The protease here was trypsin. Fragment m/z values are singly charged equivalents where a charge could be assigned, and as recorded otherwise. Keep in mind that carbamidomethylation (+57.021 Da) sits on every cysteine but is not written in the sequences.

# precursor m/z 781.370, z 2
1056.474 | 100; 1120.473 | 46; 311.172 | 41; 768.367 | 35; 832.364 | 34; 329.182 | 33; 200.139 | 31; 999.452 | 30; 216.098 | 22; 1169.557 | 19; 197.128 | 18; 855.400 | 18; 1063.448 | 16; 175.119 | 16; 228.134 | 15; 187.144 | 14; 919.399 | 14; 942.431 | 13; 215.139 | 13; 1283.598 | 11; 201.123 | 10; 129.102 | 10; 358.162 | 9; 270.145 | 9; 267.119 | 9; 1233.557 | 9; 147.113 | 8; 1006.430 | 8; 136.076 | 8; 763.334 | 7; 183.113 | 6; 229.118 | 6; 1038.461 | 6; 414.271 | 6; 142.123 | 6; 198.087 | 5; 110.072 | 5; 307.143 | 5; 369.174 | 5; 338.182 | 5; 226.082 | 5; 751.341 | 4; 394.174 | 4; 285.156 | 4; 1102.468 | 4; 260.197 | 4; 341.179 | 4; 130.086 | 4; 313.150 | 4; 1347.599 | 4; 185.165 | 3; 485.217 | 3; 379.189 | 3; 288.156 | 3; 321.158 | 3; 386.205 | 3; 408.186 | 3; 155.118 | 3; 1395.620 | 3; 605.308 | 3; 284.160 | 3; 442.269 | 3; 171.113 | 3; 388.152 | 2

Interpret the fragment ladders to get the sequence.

Precursor m/z = 781.370, charge = 2+, neutral mass = 1560.725 Da.

Stepping through the y ions from the C-terminus, beginning from water plus a proton (19.018):
y1 175.119: +156.101 = R
y2 338.182: +163.063 = Y
y3 485.217: +147.035 = M(+15.99)
y 832.364: +347.147 = a gap of unknown composition
y 919.399: +87.035 = S
y 1006.430: +87.031 = S
y 1063.448: +57.018 = G
y 1120.473: +57.025 = G
y 1233.557: +113.084 = L/I
y 1347.599: +114.042 = N
Between the last y ion and the whole peptide (MH+): 214.13 = possibly L/I + T (order not shown)

b-ion series, N-terminus onward, starting at 1.007 (a proton):
b2 215.139: +214.132 = possibly L/I + T (order not shown)
b3 329.182: +114.043 = N
b4 442.269: +113.087 = L/I

So far the sequence reads [gap 214.132]NLGGSS[gap 347.147]M(ox)YR, with masses in place of the unread parts. L is written for L/I.

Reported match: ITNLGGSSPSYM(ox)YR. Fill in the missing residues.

214.132 Da is IT, whose residues add up to 214.132.
347.147 Da is PSY, whose residues add up to 347.148.
Whole peptide: calculated 1560.724 Da, measured 1560.725.

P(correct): 99%
Peak labels: 175.119 y1; 338.182 y2; 485.217 y3; 832.364 y6; 919.399 y7; 1006.430 y8; 1063.448 y9; 1120.473 y10; 1233.557 y11; 1347.599 y12; 215.139 b2; 329.182 b3; 442.269 b4; 321.158 y2-17; 768.367 y6-64; 855.400 y7-64; 942.431 y8-64; 999.452 y9-64; 1056.474 y10-64; 1102.468 y10-18; 1169.557 y11-64; 1283.598 y12-64; 197.128 b2-18; 311.172 b3-18; 187.144 a2; 414.271 a4; 228.134 LGG internal; 285.156 NLG internal; 386.205 TNLG internal; 136.076 imm. Y